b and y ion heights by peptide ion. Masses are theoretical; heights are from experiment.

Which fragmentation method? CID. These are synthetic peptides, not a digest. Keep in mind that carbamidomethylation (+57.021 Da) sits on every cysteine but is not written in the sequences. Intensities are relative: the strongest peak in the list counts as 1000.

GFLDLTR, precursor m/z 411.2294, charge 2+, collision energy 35
175.119/25 [y1+]
205.097/383 [b2+]
276.167/115 [y2+]
309.184/139 [y5++]
318.181/274 [b3+]
382.719/21 [y6++]
389.251/123 [y3+]
433.208/78 [b4+]
504.278/650 [y4+]
546.292/80 [b5+]
617.362/1000 [y5+]
647.340/31 [b6+]
764.430/1 [y6+]

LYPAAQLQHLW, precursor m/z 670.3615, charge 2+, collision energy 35
205.097/17 [y1+]
277.155/28 [b2+]
318.181/10 [y2+]
348.695/1 [y5++]
374.207/7 [b3+]
445.245/5 [b4+]
455.240/38 [y3+]
483.761/1 [y8++]
511.775/20 [b9++]
516.282/11 [b5+]
532.288/1000 [y9++]
583.299/19 [y4+]
613.819/21 [y10++]
644.340/13 [b6+]
696.383/20 [y5+]
757.424/18 [b7+]
824.441/15 [y6+]
885.483/27 [b8+]
895.478/25 [y7+]
966.516/9 [y8+]
1022.542/9 [b9+]
1063.568/114 [y9+]
1135.626/23 [b10+]
1226.632/1 [y10+]

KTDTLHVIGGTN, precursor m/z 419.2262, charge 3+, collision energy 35
133.061/138 [y1+]
173.092/4 [b3++]
230.150/5 [b2+]
234.108/22 [y2+]
280.158/3 [b5++]
291.130/32 [y3+]
345.177/22 [b3+]
348.687/73 [b6++]
349.185/31 [y7++]
446.225/29 [b4+]
454.764/130 [b8++]
456.251/7 [y9++]
461.235/4 [y5+]
483.274/46 [b9++]
511.785/156 [b10++]
513.764/31 [y10++]
559.309/28 [b5+]
560.304/25 [y6+]
562.309/1000 [b11++]
564.288/37 [y11++]
696.367/6 [b6+]
697.363/5 [y7+]
795.436/5 [b7+]
810.447/1 [y8+]
908.520/1 [b8+]
911.495/1 [y9+]

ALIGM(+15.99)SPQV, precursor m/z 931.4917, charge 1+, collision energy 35
298.213/4 [b3+]
343.198/444 [y3+]
355.234/11 [b4+]
430.230/352 [y4+]
502.269/118 [b5+]
577.265/73 [y5+]
589.301/733 [b6+]
634.286/451 [y6+]
686.354/45 [b7+]
747.371/1000 [y7+]
814.413/463 [b8+]
860.455/18 [y8+]

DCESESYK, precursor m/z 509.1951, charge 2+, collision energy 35
147.113/13 [y1+]
276.065/385 [b2+]
307.145/6 [y5++]
310.176/49 [y2+]
371.666/10 [y6++]
397.208/129 [y3+]
405.107/152 [b3+]
451.682/140 [y7++]
492.139/190 [b4+]
526.251/83 [y4+]
613.283/582 [y5+]
621.182/28 [b5+]
708.214/29 [b6+]
742.325/1000 [y6+]
871.277/35 [b7+]
902.356/1 [y7+]

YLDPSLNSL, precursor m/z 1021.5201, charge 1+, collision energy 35
333.177/6 [y3+]
392.182/19 [b3+]
446.261/17 [y4+]
489.234/12 [b4+]
533.293/9 [y5+]
576.266/94 [b5+]
630.346/1000 [y6+]
689.350/513 [b6+]
745.373/414 [y7+]
803.393/532 [b7+]
858.457/10 [y8+]
890.425/456 [b8+]

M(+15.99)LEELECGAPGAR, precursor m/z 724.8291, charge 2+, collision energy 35
246.156/8 [y2+]
261.127/47 [b2+]
303.178/15 [y3+]
390.169/74 [b3+]
400.230/1000 [y4+]
409.185/1 [y8++]
471.267/84 [y5+]
519.212/68 [b4+]
528.289/165 [y6+]
530.248/2 [y10++]
594.769/8 [y11++]
632.296/147 [b5+]
651.311/7 [y12++]
688.320/226 [y7+]
761.339/99 [b6+]
817.362/243 [y8+]
921.369/82 [b7+]
930.446/116 [y9+]
978.391/55 [b8+]
1049.428/700 [b9+]
1059.489/130 [y10+]
1146.481/10 [b10+]
1188.531/86 [y11+]
1203.502/7 [b11+]
1274.539/26 [b12+]
1301.615/7 [y12+]

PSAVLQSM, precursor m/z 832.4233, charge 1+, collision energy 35
237.090/3 [y2+]
256.129/70 [b3+]
355.198/349 [b4+]
365.149/61 [y3+]
468.282/526 [b5+]
478.233/129 [y4+]
577.301/73 [y5+]
596.340/1000 [b6+]
648.339/136 [y6+]
683.372/604 [b7+]
735.371/14 [y7+]

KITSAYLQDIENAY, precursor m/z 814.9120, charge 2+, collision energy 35
242.186/9 [b2+]
253.118/13 [y2+]
343.234/16 [b3+]
367.161/24 [y3+]
430.266/18 [b4+]
453.258/4 [b8++]
496.204/64 [y4+]
501.303/97 [b5+]
510.772/1 [b9++]
567.314/1 [b10++]
609.288/42 [y5+]
631.835/11 [b11++]
664.366/240 [b6+]
688.856/95 [b12++]
724.315/1000 [y6+]
724.375/1000 [b13++]
777.451/251 [b7+]
852.373/141 [y7+]
905.509/304 [b8+]
965.457/170 [y8+]
1020.536/75 [b9+]
1128.521/123 [y9+]
1133.620/250 [b10+]
1199.558/22 [y10+]
1262.663/162 [b11+]
1286.590/30 [y11+]
1376.706/56 [b12+]
1387.638/32 [y12+]
1447.743/7 [b13+]

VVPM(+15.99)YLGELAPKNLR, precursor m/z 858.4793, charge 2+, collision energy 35
288.203/2 [y2+]
402.246/6 [y3+]
406.261/1 [y7++]
443.232/2 [b4+]
499.293/1 [y9++]
530.341/3 [y4+]
606.296/3 [b5+]
627.394/116 [y5+]
637.367/14 [y11++]
698.431/56 [y6+]
710.884/5 [y12++]
719.380/17 [b6+]
759.411/1000 [y13++]
771.423/1 [b14++]
776.401/6 [b7+]
808.945/7 [y14++]
811.515/34 [y7+]
905.444/7 [b8+]
940.557/8 [y8+]
997.579/56 [y9+]
1018.528/15 [b9+]
1089.565/37 [b10+]
1110.663/20 [y10+]
1186.618/2 [b11+]
1273.726/14 [y11+]
1314.713/1 [b12+]
1420.762/2 [y12+]
1428.755/1 [b13+]
1517.814/9 [y13+]
1541.840/3 [b14+]

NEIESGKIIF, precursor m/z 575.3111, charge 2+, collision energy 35
166.086/114 [y1+]
244.093/248 [b2+]
279.170/202 [y2+]
357.177/343 [b3+]
379.688/1 [b7++]
392.254/25 [y3+]
397.226/1 [y7++]
436.230/152 [b8++]
453.768/31 [y8++]
486.219/142 [b4+]
492.772/547 [b9++]
518.290/11 [y9++]
520.349/25 [y4+]
630.273/15 [b6+]
664.403/223 [y6+]
758.368/99 [b7+]
793.445/484 [y7+]
871.452/837 [b8+]
906.529/383 [y8+]
984.536/1000 [b9+]
1035.572/1 [y9+]